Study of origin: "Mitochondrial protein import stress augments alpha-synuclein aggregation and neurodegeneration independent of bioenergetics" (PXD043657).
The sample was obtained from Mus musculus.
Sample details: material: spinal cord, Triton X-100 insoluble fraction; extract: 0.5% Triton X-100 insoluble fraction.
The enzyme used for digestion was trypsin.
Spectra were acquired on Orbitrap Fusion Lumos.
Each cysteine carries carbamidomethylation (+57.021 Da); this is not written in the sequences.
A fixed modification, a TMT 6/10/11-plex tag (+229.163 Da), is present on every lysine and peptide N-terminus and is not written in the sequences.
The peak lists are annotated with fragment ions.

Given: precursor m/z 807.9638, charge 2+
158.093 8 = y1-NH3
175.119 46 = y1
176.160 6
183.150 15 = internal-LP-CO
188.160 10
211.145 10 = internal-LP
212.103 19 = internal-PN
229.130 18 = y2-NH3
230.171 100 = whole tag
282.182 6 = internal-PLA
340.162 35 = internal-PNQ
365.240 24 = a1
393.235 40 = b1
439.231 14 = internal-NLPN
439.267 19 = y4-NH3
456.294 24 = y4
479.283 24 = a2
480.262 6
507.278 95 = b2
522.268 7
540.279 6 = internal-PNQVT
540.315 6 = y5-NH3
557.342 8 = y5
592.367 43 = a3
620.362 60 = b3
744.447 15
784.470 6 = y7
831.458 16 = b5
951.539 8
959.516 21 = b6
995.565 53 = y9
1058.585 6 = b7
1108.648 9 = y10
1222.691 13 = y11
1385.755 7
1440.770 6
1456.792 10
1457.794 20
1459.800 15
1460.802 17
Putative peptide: YNLPNQVTPLAR
Confidence: 0.99
Alternatives: none
Share of listed intensity explained: 85%; Protein match: Protein bassoon (Bsn, O88737); Location: 1807-1818; Taxon: Mus musculus; Observed mass: 1613.913 Da